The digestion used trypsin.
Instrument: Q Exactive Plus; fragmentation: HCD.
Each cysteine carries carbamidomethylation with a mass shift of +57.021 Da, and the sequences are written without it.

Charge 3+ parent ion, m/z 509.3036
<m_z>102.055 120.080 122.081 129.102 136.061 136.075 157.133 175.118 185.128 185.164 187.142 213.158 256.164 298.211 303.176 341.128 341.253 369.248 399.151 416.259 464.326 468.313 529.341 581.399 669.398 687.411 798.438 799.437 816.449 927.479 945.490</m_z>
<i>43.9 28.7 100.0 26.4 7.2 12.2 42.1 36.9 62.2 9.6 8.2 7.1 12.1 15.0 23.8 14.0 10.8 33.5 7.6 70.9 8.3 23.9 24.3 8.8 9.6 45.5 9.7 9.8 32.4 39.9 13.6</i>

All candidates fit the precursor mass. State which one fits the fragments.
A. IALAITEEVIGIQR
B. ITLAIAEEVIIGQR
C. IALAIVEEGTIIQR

Candidate C: IALAIVEEGTIIQR.

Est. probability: 0.99
Assigned peaks: y3 = 416.26 | b2 = 185.13 | y6 = 687.41 | Imm-E = 102.06 | a2 = 157.13 | y8-H2O = 927.48 | y1 = 175.12 | b4 = 369.25 | y7 = 816.45 | y4 = 529.34 | y2 = 303.18 | b3 = 298.21 | y8 = 945.49 | int(ALA) = 256.16 | a4 = 341.25 | y7-H2O iso1 = 799.44 | y7-H2O = 798.44 | int(IV-CO) = 185.16 | y6-H2O = 669.40 | b6 = 581.40 | b5-H2O = 464.33 | int(IV) = 213.16